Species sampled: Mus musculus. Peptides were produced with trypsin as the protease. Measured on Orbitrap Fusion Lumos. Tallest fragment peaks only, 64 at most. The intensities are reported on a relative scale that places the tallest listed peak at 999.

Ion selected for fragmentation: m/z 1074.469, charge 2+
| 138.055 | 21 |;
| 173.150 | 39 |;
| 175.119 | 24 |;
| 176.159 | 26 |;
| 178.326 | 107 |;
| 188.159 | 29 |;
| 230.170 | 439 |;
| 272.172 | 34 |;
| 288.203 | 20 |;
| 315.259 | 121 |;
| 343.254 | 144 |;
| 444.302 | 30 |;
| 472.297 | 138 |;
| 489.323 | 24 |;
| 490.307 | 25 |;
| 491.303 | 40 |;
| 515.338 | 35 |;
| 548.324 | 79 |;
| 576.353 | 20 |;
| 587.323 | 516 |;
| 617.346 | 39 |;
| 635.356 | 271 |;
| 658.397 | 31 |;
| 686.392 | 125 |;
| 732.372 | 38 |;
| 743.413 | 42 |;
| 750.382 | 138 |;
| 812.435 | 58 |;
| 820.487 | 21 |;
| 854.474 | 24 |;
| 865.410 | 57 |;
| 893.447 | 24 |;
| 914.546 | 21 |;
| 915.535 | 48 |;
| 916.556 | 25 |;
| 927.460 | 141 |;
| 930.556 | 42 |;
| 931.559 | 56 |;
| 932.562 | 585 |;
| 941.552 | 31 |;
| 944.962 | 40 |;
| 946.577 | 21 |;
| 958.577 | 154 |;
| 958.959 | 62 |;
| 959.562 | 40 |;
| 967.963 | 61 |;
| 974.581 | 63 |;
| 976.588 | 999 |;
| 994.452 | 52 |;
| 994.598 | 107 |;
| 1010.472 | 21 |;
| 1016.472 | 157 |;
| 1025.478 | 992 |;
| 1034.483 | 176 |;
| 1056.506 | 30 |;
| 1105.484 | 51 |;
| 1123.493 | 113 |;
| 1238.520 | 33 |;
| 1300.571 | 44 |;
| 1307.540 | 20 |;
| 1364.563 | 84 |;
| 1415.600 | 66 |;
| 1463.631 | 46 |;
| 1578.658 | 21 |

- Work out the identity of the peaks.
  cleaved tag 230.170; a1 315.259; b1 343.254; a2 444.302; b2 472.297; y2 491.303; y3 548.324; b3 587.323; y4-H2O 617.346; y4 635.356; a4 658.397; b4 686.392; y5-H2O 732.372; b5 743.413; y5 750.382; b6-H3PO4 812.435; y6 865.410; b7-H3PO4 927.460; b14-H3PO4++ 958.959; y7 994.452; parent-H3PO4++ 1025.478; b8-H3PO4 1056.506; y8-H2O 1105.484; y8 1123.493; y9 1238.520; b10-H3PO4 1300.571; y10-H3PO4 1307.540; y11-H3PO4 1364.563; b11-H3PO4 1415.600; y12-H3PO4 1463.631; y13-H3PO4 1578.658

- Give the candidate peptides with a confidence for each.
  (tmt)-IEDVGS(ph)DEEDDSGK(tmt)D
P(correct): 99%

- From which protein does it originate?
  Heat shock protein HSP 90-beta (Hsp90ab1, P11499), residues 250 to 264.

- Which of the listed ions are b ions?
  b1, b2, b3, b4 and b5.